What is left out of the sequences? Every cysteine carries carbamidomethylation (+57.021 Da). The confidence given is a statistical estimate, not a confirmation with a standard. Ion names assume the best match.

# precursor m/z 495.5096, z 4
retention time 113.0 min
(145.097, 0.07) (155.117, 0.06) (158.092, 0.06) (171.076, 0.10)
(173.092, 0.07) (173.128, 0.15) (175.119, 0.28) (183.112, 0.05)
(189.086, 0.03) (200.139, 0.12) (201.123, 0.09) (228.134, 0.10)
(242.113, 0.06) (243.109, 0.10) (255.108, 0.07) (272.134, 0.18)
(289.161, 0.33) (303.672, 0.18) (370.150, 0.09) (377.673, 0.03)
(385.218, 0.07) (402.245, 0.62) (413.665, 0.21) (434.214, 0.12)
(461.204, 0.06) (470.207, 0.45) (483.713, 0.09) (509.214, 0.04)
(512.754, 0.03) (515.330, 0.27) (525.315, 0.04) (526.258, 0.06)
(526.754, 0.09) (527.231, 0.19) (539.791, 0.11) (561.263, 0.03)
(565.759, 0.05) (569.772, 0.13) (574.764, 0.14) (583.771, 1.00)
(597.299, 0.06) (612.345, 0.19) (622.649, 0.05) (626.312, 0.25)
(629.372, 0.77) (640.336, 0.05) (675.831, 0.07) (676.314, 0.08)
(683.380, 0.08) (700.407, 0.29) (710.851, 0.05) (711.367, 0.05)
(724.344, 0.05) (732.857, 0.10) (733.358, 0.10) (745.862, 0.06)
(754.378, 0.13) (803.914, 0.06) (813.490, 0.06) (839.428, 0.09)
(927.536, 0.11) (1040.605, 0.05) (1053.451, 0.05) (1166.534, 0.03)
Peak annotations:
y1 175.119
y2 289.161
y3 402.245
y4 515.330
y5 629.372
y6 700.407
y7 813.490
y8 927.536
y10^2 597.299
y13^2 754.378
y14^2 803.914
y15^2 839.428
b2 201.123
b11 1166.534
y1-17 158.092
y2-17 272.134
y3-17 385.218
y5-17 612.345
y6-17 683.380
y13-17^2 745.862
b2-18 183.112
a2 173.128
int(TA-28) 145.097
int(ST-18) 171.076
int(TA) 173.092
int(ST) 189.086
int(NL-28) 200.139
int(NL) 228.134
ID: LSTAVSNLDINIANILNR, carrying a calcium ion in place of two protons (+37.947 Da) at an undetermined site (90%)

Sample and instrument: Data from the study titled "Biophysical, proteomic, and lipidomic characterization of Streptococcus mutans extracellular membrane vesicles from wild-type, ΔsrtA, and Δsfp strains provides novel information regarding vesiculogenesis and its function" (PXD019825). The sample derives from Streptococcus mutans serotype C. Conditions of this sample: material: cytoplasmic membrane; medium: Terleckyj defined medium; genotype: wild type. Cleavage enzyme: trypsin. These spectra were measured on Q Exactive HF.